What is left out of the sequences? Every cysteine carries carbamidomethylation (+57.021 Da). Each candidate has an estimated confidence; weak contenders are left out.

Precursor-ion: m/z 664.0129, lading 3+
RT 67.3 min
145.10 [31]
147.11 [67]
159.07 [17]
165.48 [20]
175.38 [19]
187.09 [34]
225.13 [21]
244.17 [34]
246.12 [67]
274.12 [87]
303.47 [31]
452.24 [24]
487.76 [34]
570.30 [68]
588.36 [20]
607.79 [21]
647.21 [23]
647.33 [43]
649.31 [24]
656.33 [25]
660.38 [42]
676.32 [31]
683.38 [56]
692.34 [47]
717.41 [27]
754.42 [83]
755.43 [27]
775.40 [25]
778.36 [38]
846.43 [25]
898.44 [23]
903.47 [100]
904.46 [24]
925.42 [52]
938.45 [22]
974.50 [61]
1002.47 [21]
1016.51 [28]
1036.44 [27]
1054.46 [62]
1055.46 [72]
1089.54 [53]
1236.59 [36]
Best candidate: KNQAQLAFDAGEEELAKK (0.90)
Theoretical neutral mass: 1989.0167 Da
Backbone bonds with an ion: 8 of 17
Observed mass: 1989.017 Da
Stretches of unproven order: K1-Q5, G11-E12, E13-K17
Annotated peaks: y1+ (147.11), y8++ (452.24), y9++ (487.76), b5+ (570.30), b6+ (683.38), y6+ (717.41), b7+ (754.42), y8+ (903.47), y9+ (974.50), b9+ (1016.51), y10+ (1089.54)

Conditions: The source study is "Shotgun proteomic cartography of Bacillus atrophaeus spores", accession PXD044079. This sample is of Bacillus atrophaeus ATCC 9372 origin. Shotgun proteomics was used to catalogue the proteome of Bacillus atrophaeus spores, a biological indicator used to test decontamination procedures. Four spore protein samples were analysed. The digest was prepared with trypsin. Acquisition was done on Q Exactive HF.